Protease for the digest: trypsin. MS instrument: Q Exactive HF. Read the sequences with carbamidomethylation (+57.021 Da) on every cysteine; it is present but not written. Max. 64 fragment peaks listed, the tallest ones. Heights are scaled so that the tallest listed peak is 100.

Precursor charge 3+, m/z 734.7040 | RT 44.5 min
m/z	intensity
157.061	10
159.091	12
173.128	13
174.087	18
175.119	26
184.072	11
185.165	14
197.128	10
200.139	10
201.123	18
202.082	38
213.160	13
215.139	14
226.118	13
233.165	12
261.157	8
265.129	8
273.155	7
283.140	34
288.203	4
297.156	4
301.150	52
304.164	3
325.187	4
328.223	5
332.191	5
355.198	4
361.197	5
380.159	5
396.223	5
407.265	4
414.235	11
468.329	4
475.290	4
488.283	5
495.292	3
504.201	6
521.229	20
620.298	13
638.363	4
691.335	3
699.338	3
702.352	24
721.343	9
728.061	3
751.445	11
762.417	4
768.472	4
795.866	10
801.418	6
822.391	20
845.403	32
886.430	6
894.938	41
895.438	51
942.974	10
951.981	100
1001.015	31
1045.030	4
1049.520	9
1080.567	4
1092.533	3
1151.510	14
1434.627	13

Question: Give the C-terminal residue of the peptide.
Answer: Arginine, symbol R.

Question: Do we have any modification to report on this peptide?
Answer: No, nothing to report.

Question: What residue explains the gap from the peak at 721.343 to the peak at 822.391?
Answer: The difference is 101.048, which corresponds to threonine (T), residue mass 101.048.

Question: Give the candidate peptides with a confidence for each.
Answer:
  NSVLVVRPADAEETTVCWR | 99%

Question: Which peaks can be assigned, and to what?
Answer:
301.15: b3
895.44: y15++ M+1
894.94: y15++
202.08: b2
283.14: b3-H2O
845.40: y14++
1001.02: y17++
175.12: y1
521.23: y3
822.39: y6
201.12: int. TV
174.09: a2
185.17: int. VL-CO
1151.51: y9
173.13: int. TV-CO
213.16: int. VL
620.30: y4
1434.63: y12
159.09: immonium W
414.24: b4
184.07: b2-H2O
751.45: b7-NH3
942.97: y16-NH3++
795.87: y13++
721.34: y5
273.16: a3
504.20: y3-NH3
886.43: y15-NH3++
361.20: y2
396.22: b4-H2O
768.47: b7
468.33: int. LVVR
495.29: b5-H2O

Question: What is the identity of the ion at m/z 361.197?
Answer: For m/z 361.197, the assignment is y2: the last 2 residues (WR), charge 1+.

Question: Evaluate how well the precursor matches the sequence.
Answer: By calculation the m/z is 734.7039, which means an error of +0.1 ppm.